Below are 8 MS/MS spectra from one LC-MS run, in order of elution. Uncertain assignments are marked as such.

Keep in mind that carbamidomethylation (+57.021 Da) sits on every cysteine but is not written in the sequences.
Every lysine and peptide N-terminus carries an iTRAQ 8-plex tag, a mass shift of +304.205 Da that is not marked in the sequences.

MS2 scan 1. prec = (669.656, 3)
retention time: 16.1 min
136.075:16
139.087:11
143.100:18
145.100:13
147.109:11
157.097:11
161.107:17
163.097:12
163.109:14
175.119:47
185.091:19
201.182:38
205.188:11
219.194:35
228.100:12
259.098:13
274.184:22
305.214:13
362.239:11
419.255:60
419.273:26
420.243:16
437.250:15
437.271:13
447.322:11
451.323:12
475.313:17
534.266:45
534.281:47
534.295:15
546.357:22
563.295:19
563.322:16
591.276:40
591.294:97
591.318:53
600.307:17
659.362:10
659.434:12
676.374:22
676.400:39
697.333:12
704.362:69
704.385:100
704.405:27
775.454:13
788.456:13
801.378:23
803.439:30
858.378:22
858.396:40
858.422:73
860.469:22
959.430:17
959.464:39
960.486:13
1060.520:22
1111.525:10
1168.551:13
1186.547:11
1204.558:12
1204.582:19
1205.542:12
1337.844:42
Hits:
1. NN[+0.9840]GIVGSTTGSNYYVR: good
2. N[+0.9840]NGIVGSTTGSNYYVR: speculative
Modified residues: deamidation on N2
Elemental formula: C79[13C]7H135N24[15N]O30
Bonds covered: 14 of 15
From protein: 26S proteasome regulatory subunit 6B homolog (Ahy_A01g003134, A0A445ESM3)
Fragment assignments (best match):
704.385  b4
591.294  b3
858.422  y7
419.255  b1
175.119  y1
534.281  b2
676.400  a4
959.464  y8
803.439  b5
801.378  y6
1060.520  y9
274.184  y2
860.469  b6
600.307  y4
563.322  a3
136.075  Imm-Y
437.250  y3
775.454  a5
305.214  tag ion
1204.558  y11
1205.542  y11 iso1
697.333  y5-NH3
1186.547  y11-H2O
157.097  VG internal

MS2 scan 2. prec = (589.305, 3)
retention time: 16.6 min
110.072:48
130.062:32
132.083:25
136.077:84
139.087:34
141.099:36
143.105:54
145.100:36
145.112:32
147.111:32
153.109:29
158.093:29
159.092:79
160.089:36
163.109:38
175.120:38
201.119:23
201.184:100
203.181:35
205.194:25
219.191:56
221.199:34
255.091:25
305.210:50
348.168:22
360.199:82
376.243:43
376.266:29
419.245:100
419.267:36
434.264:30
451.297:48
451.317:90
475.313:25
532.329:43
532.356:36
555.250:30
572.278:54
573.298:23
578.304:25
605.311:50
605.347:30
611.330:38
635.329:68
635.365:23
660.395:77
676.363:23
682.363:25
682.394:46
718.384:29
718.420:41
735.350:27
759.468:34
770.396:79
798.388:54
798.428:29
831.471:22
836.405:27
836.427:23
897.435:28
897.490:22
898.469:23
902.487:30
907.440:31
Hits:
1. SEGGYVWACK picked at isotope +1: firm
Modified residues: only the fixed ones
Elemental formula: C65[13C]14H121N19[15N]2O22S
Bonds covered: 7 of 9
Fragment assignments:
451.317  y1
136.077  Imm-Y
770.396  a5
159.092  Imm-W
635.329  b4
798.388  b5
305.210  tag ion
682.394  y3
611.330  y2
897.435  b6
578.304  b3

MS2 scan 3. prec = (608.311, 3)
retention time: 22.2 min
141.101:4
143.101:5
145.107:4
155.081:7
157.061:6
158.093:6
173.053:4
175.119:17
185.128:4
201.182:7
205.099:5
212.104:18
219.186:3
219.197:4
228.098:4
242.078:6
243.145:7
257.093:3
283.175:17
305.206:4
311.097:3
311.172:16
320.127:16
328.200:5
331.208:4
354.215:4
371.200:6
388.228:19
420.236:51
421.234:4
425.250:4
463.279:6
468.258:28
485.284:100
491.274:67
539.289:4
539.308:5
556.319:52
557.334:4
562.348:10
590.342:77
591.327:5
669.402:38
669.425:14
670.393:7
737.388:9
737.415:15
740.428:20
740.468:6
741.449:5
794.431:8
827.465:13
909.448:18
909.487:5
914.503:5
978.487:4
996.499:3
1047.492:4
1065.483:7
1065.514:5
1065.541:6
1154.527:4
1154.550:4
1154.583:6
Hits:
1. N[+0.9840]AVFGDSSALAPGGVR: firm
Modified residues: deamidation on N1
Elemental formula: C72[13C]7H127N22[15N]O26
Bonds covered: 14 of 15
Fragment assignments:
485.284  y5
590.342  b3
491.274  b2
556.319  y6
420.236  b1
669.402  y7
468.258  y5-NH3
740.428  y8
388.228  y4
212.104  PGG internal
909.448  b6
175.119  y1
320.127  FGD internal
311.172  PGGV internal
737.415  b4
827.465  y9
562.348  a3
794.431  b5
243.145  y5++
155.081  PG internal
158.093  y1-NH3
371.200  y4-NH3
463.279  a2
1065.514  b8-H2O
205.099  FG internal
914.503  y10
539.289  y6-NH3
1154.550  b9
185.128  AL internal
173.053  GD internal
978.487  b7-H2O
305.206  tag ion
421.234  b1 iso1
331.208  y3
996.499  b7

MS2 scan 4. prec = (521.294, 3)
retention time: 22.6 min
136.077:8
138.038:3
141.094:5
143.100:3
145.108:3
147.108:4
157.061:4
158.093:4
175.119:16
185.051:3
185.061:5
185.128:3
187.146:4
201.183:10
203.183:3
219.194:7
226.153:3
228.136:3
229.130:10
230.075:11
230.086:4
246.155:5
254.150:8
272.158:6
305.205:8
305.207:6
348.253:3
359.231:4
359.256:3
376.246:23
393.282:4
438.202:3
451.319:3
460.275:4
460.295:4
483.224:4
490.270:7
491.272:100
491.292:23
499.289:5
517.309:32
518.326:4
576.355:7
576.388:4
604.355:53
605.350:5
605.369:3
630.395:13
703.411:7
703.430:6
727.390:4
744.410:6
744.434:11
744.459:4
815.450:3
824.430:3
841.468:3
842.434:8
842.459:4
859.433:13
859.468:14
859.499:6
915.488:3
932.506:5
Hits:
1. ADLVN[+0.9840]NLGTIAR: good
2. ADLVNN[+0.9840]LGTIAR: speculative
Modified residues: deamidation on N5
Elemental formula: C60[13C]7H116N19[15N]O22
Bonds covered: 11 of 11
Fragment assignments (best match):
491.272  b2
604.355  b3
517.309  y5
376.246  b1
175.119  y1
859.468  y8
630.395  y6
744.434  y7
230.075  N[+0.9840]N internal
229.130  y2-NH3
842.434  y8-NH3
254.150  LGT-H2O internal
576.355  a3
305.207  tag ion
272.158  LGT internal
703.430  b4
499.289  y5-H2O
932.506  b6
605.350  b3 iso1
246.155  y2
460.295  y4
158.093  y1-NH3
727.390  y7-NH3
359.231  y3
841.468  y8-H2O
605.369  b3 iso1
915.488  b6-NH3
348.253  a1
185.128  IA internal
228.136  NL internal

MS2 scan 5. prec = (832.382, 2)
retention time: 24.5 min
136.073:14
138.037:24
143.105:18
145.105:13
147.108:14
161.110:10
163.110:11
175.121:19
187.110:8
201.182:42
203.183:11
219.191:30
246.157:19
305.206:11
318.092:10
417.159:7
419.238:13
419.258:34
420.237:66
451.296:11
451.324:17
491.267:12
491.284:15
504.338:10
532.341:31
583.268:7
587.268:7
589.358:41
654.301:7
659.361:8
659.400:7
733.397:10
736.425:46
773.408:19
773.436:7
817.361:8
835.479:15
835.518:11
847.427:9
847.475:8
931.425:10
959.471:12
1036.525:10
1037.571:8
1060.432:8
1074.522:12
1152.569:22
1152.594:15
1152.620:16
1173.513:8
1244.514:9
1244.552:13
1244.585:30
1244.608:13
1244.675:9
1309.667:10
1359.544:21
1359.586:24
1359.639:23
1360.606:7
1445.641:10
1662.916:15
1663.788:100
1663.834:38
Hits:
1. N[+0.9840]ALENYAYNMR: firm
Modified residues: deamidation on N1
Elemental formula: C65[13C]7H110N19[15N]O23S
Bonds covered: 9 of 10
Fragment assignments:
1663.788  prec
420.237  b1
1244.585  y10
175.121  y1
491.284  b2
136.073  Imm-Y
1244.608  b8
305.206  tag ion
931.425  y7
733.397  b4
847.427  b5
1060.432  y8
817.361  y6
1173.513  y9
583.268  y4
654.301  y5
587.268  y9++

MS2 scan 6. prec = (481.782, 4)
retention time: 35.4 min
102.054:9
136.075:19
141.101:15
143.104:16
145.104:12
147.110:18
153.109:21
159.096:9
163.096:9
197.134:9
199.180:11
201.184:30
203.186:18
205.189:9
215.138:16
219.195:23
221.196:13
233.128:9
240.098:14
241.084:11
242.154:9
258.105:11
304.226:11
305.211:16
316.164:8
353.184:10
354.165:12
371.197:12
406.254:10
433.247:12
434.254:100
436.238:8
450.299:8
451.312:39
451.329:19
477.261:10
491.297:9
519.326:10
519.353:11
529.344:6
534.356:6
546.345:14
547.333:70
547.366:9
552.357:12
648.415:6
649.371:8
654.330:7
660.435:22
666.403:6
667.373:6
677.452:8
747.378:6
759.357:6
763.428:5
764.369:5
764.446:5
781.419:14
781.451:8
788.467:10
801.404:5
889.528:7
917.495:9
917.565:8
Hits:
1. EILQEIINNTK picked at isotope +1: fair
2. EILQEIIN[+0.9840]NTK: speculative
3. EILQEIINN[+0.9840]TK: speculative
From protein: 26S proteasome non-ATPase regulatory subunit 2 homolog (Ahy_A03g015199, A0A445E060)
Fragment assignments (best match):
434.254  b1
547.333  b2
451.312  y1
660.435  b3
305.211  tag ion
552.357  y2
519.353  a2
406.254  a1
788.467  b4
477.261  prec-NH3++++
102.054  Imm-E
917.495  b5
649.371  y3-NH3
889.528  a5
534.356  y2-H2O
666.403  y3
763.428  y4-NH3

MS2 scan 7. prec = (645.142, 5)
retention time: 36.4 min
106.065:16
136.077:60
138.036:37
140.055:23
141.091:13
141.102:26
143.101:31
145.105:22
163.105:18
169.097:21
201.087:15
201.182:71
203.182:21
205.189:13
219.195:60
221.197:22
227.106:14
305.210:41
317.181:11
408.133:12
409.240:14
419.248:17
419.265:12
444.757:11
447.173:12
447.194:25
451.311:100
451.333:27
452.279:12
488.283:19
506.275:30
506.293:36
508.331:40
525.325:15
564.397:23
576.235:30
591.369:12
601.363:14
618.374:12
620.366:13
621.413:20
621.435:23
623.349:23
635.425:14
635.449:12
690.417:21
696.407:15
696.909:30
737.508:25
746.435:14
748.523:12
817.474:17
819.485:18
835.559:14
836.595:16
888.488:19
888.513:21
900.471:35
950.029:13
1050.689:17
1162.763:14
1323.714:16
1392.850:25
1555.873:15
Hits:
1. KVVNIDDYEDVPAYDELALK: firm
Modified residues: only the fixed ones
Elemental formula: C125[13C]21H233N32[15N]3O45
Bonds covered: 12 of 19
From protein: Cysteine proteinase (Ahy_A06g030910, A0A445CXS3)
Cleavage: one end was not made by the enzyme
Fragment assignments:
451.311  y1
136.077  Imm-Y
305.210  tag ion
900.471  b10++
696.909  b7++
737.508  b1
1392.850  b7
564.397  y2
488.283  y6-NH3++
1323.714  y9
836.595  b2
1555.873  b8
525.325  b4++
1162.763  b5
950.029  b11++
408.133  DYE internal
635.449  y3
748.523  y4

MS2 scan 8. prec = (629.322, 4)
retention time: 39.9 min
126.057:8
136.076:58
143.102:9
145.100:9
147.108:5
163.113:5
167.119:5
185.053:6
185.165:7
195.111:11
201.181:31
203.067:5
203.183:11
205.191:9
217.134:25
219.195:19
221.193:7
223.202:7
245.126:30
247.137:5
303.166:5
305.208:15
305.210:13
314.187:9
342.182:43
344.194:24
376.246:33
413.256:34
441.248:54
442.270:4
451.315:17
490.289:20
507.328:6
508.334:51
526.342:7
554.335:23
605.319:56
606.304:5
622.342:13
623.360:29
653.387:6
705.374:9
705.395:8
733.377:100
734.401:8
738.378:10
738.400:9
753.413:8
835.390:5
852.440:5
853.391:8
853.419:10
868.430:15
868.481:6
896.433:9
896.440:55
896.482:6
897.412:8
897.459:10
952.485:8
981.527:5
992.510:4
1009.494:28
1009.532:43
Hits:
1. ANDQYLPPFVIVDDN[+0.9840]GK: firm
Modified residues: deamidation on N15
Elemental formula: C100[13C]14H176N26[15N]2O35
Bonds covered: 12 of 16
Fragment assignments:
733.377  b4
136.076  Imm-Y
605.319  b3
896.440  b5
441.248  PPFV internal
508.334  y2
1009.532  b6
342.182  PPF internal
376.246  b1
245.126  PF internal
623.360  y3
217.134  PF-CO internal
344.194  PFV internal
554.335  PPFVI internal
490.289  b2
451.315  y1
305.210  tag ion
195.111  PP internal
853.419  y5
705.374  a4
738.400  y4
753.413  y11++
952.485  y6
167.119  PP-CO internal
981.527  a6
835.390  y5-H2O
992.510  b6-NH3

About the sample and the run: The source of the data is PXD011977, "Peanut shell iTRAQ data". Sample from Arachis hypogaea. Sample conditions: run type: fraction series; material: shell; extract: high-pH reversed-phase peptide fraction; itraq channels: mixed treatment conditions. The proteins were cleaved with trypsin. The instrument was TripleTOF 5600.